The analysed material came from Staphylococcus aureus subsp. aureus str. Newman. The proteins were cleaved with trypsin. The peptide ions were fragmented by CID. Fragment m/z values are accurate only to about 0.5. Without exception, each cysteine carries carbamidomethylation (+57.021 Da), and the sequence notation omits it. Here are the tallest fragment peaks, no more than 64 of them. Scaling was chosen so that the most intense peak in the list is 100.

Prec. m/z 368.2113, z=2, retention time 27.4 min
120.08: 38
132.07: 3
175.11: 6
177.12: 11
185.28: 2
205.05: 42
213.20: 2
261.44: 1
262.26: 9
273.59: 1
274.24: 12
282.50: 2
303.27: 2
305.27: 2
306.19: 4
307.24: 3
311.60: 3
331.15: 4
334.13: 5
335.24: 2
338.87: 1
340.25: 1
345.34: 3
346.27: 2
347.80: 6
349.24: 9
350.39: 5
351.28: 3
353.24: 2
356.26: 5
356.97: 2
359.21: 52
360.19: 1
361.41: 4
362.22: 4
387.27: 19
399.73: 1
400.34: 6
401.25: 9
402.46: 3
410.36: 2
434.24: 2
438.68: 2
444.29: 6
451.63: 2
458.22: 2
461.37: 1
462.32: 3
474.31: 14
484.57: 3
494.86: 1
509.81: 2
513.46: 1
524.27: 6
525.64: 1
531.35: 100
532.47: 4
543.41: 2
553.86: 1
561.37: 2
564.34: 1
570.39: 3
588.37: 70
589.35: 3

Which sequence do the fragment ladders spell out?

At charge 2+, a precursor m/z of 368.2113 gives a neutral mass of 734.408 Da.

y ions: C-terminus first, starting mass water plus a proton (19.018):
y1 175.11: +156.09 = R
y2 274.24: +99.13 = V
y3 387.27: +113.03 = L/I
y4 474.31: +87.04 = S
y5 531.35: +57.04 = G
y6 588.37: +57.02 = G
What is left from the last y ion to MH+: 147.05 = F

Beginning at a proton (1.007), read the b ions from the N-terminus:
b2 205.05: +204.04 = a gap (could be F + G, or G + M(+15.99), in either order)
b3 262.26: +57.21 = G
b4 349.24: +86.98 = S
b5 462.32: +113.08 = L/I
The gap from the last b ion to the whole peptide (MH+, less water) is 255.08, which corresponds to a gap (could be R + V, in either order)

The peptide FGGSIVR is the match, with a theoretical mass of 734.408 Da. Caveat: nothing in these steps tells L from I.

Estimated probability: 99%
Peak assignments: {"175.11": "y1", "177.12": "a2", "205.05": "b2", "262.26": "b3", "274.24": "y2", "331.15": "b4-H2O", "349.24": "b4", "359.21": "precursor-H2O++", "387.27": "y3", "434.24": "a5", "444.29": "b5-H2O", "462.32": "b5", "474.31": "y4", "531.35": "y5", "532.47": "y5 iso1", "543.41": "b6-H2O", "570.39": "y6-H2O", "588.37": "y6", "589.35": "y6 iso1"}